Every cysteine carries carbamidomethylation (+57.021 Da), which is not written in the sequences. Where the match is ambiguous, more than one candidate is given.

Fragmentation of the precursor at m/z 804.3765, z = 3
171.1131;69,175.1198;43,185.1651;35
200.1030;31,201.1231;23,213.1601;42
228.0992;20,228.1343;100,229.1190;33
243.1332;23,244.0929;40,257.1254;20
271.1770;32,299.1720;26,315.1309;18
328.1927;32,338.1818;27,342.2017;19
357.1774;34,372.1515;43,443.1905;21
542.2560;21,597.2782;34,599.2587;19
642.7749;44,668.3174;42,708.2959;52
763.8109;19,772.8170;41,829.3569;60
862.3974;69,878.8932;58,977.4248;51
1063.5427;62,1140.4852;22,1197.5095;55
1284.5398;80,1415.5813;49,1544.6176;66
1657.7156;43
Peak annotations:
171.1131	b(2)
175.1198	y(1)
185.1651	IV-CO internal
200.1030	AQ internal
201.1231	DI-CO internal
213.1601	IV internal
228.1343	b(3)
229.1190	DI internal
243.1332	IE internal
244.0929	QD internal
257.1254	GAQ internal
271.1770	a(4)
299.1720	b(4)
315.1309	AQD internal
338.1818	y(2)
342.2017	VIE internal
357.1774	QDI internal
372.1515	GAQD internal
542.2560	b(6)
597.2782	y(4)
599.2587	y(10)++
642.7749	y(11)++
668.3174	y(5)
708.2959	y(12)++
763.8109	y(13)-H2O++
772.8170	y(13)++
829.3569	y(14)++
862.3974	y(7)
878.8932	y(15)++
977.4248	y(8)
1140.4852	y(9)
1197.5095	y(10)
1284.5398	y(11)
1415.5813	y(12)
1544.6176	y(13)
1657.7156	y(14)
Peptide call: VAGAQDIVIEMSGYDGHACVYR - firm, 99%
Mods: only the fixed ones
Calculated monoisotopic mass: 2410.1046 Da
Precursor mass error: +1.3 ppm
Share of listed intensity explained: 92%
Bond coverage: 17 of 21
Protein match: TIGR02265 family protein (MXAN_1445, Q1DCC1)
Order taken from the database: V1-A2, Q5-D6, G16-H17, C19-V20

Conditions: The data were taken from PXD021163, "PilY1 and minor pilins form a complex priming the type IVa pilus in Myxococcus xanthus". Taxon: Myxococcus xanthus DK 1622. The protease used was trypsin. For these measurements the instrument was Q Exactive.